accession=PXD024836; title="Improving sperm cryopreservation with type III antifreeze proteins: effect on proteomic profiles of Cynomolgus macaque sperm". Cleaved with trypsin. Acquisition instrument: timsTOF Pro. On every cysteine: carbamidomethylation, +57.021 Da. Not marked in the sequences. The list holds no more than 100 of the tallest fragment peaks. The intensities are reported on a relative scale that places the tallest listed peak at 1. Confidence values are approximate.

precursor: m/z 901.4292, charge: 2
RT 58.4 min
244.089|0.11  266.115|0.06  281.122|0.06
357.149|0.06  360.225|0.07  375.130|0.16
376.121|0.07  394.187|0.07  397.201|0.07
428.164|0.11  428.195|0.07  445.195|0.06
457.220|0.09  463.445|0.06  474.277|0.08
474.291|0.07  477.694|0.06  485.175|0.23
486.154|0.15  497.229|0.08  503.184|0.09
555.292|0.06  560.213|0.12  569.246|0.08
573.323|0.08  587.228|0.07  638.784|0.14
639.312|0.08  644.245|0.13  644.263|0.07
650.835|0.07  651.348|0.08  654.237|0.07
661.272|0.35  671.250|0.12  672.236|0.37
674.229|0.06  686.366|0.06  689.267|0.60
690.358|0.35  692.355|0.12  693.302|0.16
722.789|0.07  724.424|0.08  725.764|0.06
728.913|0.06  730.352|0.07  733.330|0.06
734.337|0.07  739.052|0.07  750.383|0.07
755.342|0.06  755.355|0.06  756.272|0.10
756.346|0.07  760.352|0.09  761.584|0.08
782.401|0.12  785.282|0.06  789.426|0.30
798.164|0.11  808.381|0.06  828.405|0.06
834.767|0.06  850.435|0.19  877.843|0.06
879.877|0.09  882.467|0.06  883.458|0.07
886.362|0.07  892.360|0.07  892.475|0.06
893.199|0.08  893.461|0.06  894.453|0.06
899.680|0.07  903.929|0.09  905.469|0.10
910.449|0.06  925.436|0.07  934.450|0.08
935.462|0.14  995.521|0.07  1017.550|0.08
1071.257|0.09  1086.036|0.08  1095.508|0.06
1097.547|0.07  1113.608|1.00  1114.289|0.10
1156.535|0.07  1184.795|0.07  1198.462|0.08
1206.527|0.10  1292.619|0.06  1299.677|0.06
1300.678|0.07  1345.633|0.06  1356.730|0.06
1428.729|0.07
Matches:
1) ENMAGWPQVVSEDIVK, probability 0.99
Mods: none | Calculated mass: 1800.8716 Da | Precursor error: -15.4 ppm | Explained intensity: 40% | Bonds covered: 8 of 15 | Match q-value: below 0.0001
Explained peaks: 244.09 b2+ | 375.13 b3+ | 428.16 b4-H2O+ | 474.29 y4+ | 485.18 b5-H2O+ | 486.15 b5-NH3+ | 503.18 b5+ | 661.27 a6+ | 671.25 b6-H2O+ | 672.24 b6-NH3+ | 689.27 b6+ | 690.36 y6+ | 789.43 y7+ | 828.41 y15-NH3++ | 1095.51 b10-NH3+ | 1113.61 y10+ | 1299.68 y11+ | 1300.68 y11+ M+1 | 1356.73 y12+